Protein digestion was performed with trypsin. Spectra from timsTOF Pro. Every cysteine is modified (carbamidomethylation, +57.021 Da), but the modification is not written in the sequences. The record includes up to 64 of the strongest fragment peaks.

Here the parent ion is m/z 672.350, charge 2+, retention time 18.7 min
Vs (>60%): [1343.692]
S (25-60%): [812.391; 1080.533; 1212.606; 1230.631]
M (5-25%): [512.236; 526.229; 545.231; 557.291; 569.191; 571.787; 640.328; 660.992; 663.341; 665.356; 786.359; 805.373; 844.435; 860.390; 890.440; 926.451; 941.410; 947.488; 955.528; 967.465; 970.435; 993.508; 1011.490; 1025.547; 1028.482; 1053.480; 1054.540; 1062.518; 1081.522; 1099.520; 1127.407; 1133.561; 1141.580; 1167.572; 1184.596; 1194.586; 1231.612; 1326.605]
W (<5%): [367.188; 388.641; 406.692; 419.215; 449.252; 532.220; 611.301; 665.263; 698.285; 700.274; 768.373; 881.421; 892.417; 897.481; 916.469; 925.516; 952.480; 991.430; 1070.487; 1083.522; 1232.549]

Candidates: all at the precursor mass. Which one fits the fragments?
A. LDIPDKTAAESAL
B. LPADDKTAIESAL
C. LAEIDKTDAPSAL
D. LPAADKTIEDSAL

The peptide is LPADDKTAIESAL (B). Matched b and y ion counts: 6 for A, 11 for B, 4 for C and 6 for D.

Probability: 99%
Interpreted peaks: [(419.215, "y4"), (512.236, "b5"), (640.328, "b6"), (663.341, "precursor-H2O^2"), (925.516, "b9"), (947.488, "y9"), (1054.540, "b10"), (1062.518, "y10"), (1133.561, "y11"), (1141.580, "b11"), (1194.586, "b12-H2O"), (1212.606, "b12"), (1230.631, "y12")]